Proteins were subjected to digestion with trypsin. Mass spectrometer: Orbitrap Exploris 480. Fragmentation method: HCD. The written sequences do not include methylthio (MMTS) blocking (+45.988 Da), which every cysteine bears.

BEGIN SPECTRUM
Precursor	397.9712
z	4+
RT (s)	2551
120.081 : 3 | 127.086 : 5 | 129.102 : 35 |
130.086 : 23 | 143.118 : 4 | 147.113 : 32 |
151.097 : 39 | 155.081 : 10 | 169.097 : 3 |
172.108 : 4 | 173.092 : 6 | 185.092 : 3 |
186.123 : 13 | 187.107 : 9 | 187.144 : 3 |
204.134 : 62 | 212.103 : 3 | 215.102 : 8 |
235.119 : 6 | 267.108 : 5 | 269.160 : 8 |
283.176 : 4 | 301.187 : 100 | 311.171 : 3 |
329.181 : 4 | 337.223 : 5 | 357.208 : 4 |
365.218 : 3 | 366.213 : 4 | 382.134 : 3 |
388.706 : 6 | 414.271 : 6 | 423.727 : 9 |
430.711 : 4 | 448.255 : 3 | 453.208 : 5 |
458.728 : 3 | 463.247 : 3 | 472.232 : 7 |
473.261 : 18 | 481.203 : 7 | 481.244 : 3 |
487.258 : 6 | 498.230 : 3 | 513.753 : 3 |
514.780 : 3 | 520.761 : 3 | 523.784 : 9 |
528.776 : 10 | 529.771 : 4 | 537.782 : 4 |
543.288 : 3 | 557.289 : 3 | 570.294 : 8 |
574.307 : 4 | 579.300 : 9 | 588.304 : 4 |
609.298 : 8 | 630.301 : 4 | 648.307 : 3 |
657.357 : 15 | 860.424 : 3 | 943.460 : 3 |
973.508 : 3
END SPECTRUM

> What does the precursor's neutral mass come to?
It is 1587.856 Da, since (m/z − 1.00728) × 4 gives that value.

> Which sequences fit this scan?
#1 VDEHKPPGITTLPGK	0.99

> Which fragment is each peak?
301.187,y3
204.134,y2
151.097,y3++
129.102,y1-H2O
147.113,y1
130.086,y1-NH3
186.123,y2-H2O
528.776,b10-H2O++
155.081,int(PG)
187.107,a2
579.300,b11-H2O++
215.102,b2
609.298,b5
481.203,b4
487.258,b9++
414.271,y4
127.086,int(PG-CO)
267.108,int(EH)
453.208,a4
588.304,b11++
283.176,y3-H2O
537.782,b10++
430.711,b8++
973.508,b9
382.134,int(DEH)
860.424,b8
365.218,int(PPGI)

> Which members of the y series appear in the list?
y1, y2, y3 and y4.

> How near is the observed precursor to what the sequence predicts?
A theoretical m/z of 397.9728 puts the error at -4.0 ppm.

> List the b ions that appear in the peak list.
b2, b4, b5, b8, b9, b10 and b11.